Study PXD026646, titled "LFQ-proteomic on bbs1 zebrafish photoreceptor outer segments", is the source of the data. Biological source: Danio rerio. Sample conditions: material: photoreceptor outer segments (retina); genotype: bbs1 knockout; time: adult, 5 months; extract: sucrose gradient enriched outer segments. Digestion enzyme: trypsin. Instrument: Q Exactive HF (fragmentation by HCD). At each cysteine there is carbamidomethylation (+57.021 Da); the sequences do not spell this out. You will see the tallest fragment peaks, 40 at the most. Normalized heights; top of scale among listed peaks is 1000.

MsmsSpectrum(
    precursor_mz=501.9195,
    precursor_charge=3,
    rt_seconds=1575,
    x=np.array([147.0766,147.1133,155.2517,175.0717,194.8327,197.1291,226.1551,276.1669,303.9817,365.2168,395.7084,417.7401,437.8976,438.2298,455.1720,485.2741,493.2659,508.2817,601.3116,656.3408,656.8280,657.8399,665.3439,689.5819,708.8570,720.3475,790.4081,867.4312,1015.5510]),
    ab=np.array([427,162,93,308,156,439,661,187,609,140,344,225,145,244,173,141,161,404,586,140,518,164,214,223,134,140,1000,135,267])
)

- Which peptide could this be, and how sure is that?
  - SSQGEPKPEAQFAK - 0.99

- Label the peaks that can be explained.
  a_2 147.0766, y_1 147.1133, b_2 175.0717, int PK 226.1551, y_3 365.2168, y_7 2+ 395.7084, y_9 2+ 508.2817, y_11 2+ 601.3116, y_12-H2O 2+ 656.3408, y_12-NH3 2+ 656.8280, y_12 2+ 665.3439, y_13 2+ 708.8570, y_7 790.4081, y_9 1015.5510

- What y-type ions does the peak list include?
  y1, y3, y7, y9, y11, y12 and y13.

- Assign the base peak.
  The peak at m/z 790.4081 is assigned to y_7, which represents the last 7 residues (PEAQFAK), charge 1+.